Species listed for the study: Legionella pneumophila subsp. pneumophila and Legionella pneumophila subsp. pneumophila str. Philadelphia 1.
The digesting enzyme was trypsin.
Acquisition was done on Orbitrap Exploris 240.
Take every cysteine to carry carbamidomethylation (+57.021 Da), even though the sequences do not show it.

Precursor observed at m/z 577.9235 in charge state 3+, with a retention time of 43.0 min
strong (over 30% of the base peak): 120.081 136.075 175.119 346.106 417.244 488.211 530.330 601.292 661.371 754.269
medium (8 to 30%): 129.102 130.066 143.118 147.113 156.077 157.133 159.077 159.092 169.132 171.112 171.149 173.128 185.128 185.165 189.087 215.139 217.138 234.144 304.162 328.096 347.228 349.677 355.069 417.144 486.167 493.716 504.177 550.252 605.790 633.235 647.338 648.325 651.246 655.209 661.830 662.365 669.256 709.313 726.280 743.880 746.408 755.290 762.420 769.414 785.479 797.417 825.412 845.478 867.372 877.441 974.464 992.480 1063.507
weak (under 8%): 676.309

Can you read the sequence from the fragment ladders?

The precursor m/z of 577.9235 at charge 3+ translates to a neutral mass of 1730.749 Da.

y ions in order from the C-terminus, measured from water plus a proton (19.018):
y1 175.119: +156.101 = R
y2 304.162: +129.043 = E
y3 417.244: +113.082 = L/I
y4 530.330: +113.086 = L/I
y5 661.371: +131.041 = M
y6 762.420: +101.049 = T
y7 877.441: +115.021 = D
y8 992.480: +115.039 = D
y9 1063.507: +71.027 = A
The last y ion falls 668.25 short of MH+, which corresponds to a gap, not read here

These steps get as far as <gap 668.25>ADDTMLLER, leaving the gaps open. L = Leu or Ile.

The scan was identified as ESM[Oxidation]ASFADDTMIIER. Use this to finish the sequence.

668.25 = ESM[Oxidation]ASF (calculated 668.248)
Total: 1730.749 Da calculated, 1730.749 Da from the precursor.

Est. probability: 0.99
Fragment ions: y4 = 530.330, y3 = 417.244, y5 = 661.371, Imm-F = 120.081, y1 = 175.119, b3-18 = 346.106, y6 = 762.420, y2 = 304.162, y8 = 992.480, b5-18 = 504.177, int. AS = 159.077, b6-18 = 651.246, b6 = 669.256, b4-18 = 417.144, y7 = 877.441, y8-18 = 974.464, y10^2 = 605.790, a2 = 189.087, y9 = 1063.507, y12-17^2 = 676.309